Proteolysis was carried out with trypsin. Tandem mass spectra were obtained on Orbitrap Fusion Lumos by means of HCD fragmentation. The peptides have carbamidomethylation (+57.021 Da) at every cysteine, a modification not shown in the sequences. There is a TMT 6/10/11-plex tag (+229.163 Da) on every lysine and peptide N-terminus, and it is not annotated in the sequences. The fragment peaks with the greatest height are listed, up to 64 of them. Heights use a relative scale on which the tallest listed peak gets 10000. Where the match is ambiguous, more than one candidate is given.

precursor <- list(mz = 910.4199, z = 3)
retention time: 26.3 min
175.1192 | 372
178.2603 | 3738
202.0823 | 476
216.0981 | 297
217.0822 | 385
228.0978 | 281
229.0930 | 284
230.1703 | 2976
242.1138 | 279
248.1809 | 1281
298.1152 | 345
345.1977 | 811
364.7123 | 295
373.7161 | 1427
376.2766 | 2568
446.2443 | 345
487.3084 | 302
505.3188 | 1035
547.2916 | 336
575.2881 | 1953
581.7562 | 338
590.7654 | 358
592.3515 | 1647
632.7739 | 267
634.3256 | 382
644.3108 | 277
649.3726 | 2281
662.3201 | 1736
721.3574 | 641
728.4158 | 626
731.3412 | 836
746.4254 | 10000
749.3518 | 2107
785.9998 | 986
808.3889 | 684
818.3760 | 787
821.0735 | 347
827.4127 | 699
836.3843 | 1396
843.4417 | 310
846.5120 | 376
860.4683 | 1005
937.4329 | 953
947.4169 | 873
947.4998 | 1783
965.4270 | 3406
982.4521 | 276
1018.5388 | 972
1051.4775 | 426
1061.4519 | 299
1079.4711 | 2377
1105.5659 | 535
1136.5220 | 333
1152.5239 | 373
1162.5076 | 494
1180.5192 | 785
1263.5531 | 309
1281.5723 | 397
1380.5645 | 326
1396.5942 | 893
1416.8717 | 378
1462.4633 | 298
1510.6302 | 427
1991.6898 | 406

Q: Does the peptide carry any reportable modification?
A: None to report.

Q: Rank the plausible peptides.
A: DTESSSENTTDNNSASNPGSEK - 99%

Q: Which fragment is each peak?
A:
* 746.4254 = y5
* 965.4270 = b7
* 230.1703 = tag ion
* 376.2766 = y1
* 1079.4711 = b8
* 649.3726 = y4
* 749.3518 = b5
* 575.2881 = b3
* 947.4998 = y7
* 662.3201 = b4
* 592.3515 = y3
* 373.7161 = y5^2
* 836.3843 = b6
* 505.3188 = y2
* 860.4683 = y6
* 1018.5388 = y8
* 937.4329 = a7
* 1396.5942 = b11
* 731.3412 = b5-18
* 345.1977 = b1
* 818.3760 = b6-18
* 1180.5192 = b9
* 808.3889 = a6
* 721.3574 = a5
* 728.4158 = y5-18
* 1105.5659 = y9
* 1162.5076 = b9-18
* 202.0823 = int. NS
* 1510.6302 = b12
* 1051.4775 = a8
* 1281.5723 = b10
* 217.0822 = int. ES
* 634.3256 = a4
* 1152.5239 = a9
* 446.2443 = b2
* 547.2916 = a3
* 843.4417 = y6-17
* 1263.5531 = b10-18
* 487.3084 = y2-18
* 1061.4519 = b8-18
* 216.0981 = int. NT
* 364.7123 = y5-18^2
* 229.0930 = int. NN
* 242.1138 = int. PGS
* 644.3108 = b4-18

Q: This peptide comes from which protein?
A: Trinucleotide repeat-containing gene 6B protein isoform X1 (Tnrc6b, A0A9J7FHZ6), residues 196 to 217 (not unique: other genes encoding it, 2).

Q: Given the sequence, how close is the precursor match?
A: The theoretical value, m/z 910.4177, yields a relative error of +2.4 ppm.

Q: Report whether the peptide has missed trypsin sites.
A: There are none.

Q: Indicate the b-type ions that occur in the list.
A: b1, b2, b3, b4, b5, b6, b7, b8, b9, b10, b11 and b12.